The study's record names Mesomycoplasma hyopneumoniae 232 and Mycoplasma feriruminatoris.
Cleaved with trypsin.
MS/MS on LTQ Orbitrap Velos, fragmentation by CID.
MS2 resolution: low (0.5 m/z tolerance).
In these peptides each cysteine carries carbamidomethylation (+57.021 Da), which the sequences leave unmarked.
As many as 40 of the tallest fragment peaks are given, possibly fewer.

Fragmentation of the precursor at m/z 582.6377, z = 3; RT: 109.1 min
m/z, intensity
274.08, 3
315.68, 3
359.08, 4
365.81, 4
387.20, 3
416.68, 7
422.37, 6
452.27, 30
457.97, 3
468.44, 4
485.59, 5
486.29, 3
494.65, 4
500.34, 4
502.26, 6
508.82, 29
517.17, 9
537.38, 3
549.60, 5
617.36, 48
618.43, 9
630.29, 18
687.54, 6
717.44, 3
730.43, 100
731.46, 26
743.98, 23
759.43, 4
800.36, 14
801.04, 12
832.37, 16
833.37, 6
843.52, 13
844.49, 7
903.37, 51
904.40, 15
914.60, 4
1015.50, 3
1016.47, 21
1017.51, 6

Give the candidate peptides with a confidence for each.
1) ICDQISDAILDEILK: firm

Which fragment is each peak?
{"274.08": "b(2)", "365.81": "y(6)++", "416.68": "b(7)++", "422.37": "y(7)++", "452.27": "b(8)++", "457.97": "y(8)++", "502.26": "y(4)", "508.82": "b(9)++", "517.17": "b(4)", "617.36": "y(5)", "618.43": "y(5) M+1", "630.29": "b(5)", "687.54": "b(12)++", "717.44": "b(6)", "730.43": "y(6)", "731.46": "y(6) M+1", "743.98": "b(13)++", "800.36": "b(14)++", "832.37": "b(7)", "833.37": "b(7) M+1", "843.52": "y(7)", "844.49": "y(7) M+1", "903.37": "b(8)", "904.40": "b(8) M+1", "914.60": "y(8)", "1016.47": "b(9)", "1017.51": "b(9) M+1"}

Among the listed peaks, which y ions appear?
y4, y5, y6, y7 and y8.

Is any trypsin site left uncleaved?
None were missed.